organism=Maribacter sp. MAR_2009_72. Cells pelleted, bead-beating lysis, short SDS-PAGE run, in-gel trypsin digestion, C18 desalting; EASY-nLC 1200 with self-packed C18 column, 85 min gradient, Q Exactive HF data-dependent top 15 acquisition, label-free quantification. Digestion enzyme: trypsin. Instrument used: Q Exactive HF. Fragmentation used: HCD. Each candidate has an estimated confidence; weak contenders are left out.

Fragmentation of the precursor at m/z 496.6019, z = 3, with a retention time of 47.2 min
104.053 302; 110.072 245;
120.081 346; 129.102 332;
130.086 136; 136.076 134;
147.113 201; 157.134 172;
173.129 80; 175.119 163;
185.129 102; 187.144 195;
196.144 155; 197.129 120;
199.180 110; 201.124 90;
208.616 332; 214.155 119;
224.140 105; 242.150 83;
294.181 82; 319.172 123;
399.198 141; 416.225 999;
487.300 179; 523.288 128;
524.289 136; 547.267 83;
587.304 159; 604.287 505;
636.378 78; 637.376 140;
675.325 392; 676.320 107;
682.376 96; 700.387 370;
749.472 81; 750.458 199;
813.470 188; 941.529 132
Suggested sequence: KLEESILAGMPGSR 99%
Modified residues: none; Molecular formula: C63H110N18O21S; Theoretical neutral mass: 1486.7814 Da; Mass error: +1.7 ppm; Neutral mass: 1486.784 Da
Assignments:
- y4, 416.225
- y6, 604.287
- y7, 675.325
- b6, 700.387
- y4²⁺, 208.616
- imm. M, 104.053
- b7, 813.470
- internal LA-CO, 157.134
- y1, 175.119
- b5, 587.304
- y4-NH3, 399.198
- b9, 941.529
- y3, 319.172
- internal LA, 185.129
- b6-H2O, 682.376
- internal SI, 201.124
- y5, 547.267
- internal LAG, 242.150
- internal SI-CO, 173.129